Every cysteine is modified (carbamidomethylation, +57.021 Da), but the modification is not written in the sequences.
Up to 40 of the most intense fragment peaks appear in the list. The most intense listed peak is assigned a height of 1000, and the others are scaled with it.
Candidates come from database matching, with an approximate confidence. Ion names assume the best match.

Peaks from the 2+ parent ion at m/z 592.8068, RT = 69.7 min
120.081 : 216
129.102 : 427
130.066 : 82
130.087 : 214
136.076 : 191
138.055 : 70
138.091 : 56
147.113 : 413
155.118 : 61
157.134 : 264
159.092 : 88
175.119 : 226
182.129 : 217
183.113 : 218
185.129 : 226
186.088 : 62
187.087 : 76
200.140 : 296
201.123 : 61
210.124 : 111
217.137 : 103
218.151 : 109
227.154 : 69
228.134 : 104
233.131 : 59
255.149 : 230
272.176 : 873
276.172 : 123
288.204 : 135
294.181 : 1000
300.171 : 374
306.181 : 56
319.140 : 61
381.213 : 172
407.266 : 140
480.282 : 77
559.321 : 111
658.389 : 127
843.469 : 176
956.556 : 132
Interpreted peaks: 129.102 is y1-H2O+, 130.087 is y1-NH3+, 136.076 is immonium Y, 147.113 is y1+, 157.134 is a2+, 185.129 is b2+, 200.140 is y2-H2O+, 201.123 is y2-NH3+, 218.151 is y2+, 381.213 is y3+, 480.282 is y4+
Assignment: IAMLEM[+15.9949]VYAK - uncertain, 50%; or IAM[+15.9949]LEMVYAK - uncertain, 45%
From protein: Phosphoenolpyruvate carboxylase (ppc, B4F183)
Species: Proteus mirabilis
Precursor neutral mass: 1183.599 Da

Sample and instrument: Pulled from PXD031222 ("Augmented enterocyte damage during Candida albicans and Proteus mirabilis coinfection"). The study covers Candida albicans and Proteus mirabilis HI4320. Experimental condition: strain: HI4320; medium: KBM cell culture medium; treatment: none (unconditioned medium); time: 5 h. The proteins were cleaved with trypsin. The experiment used Q Exactive HF as its mass spectrometer.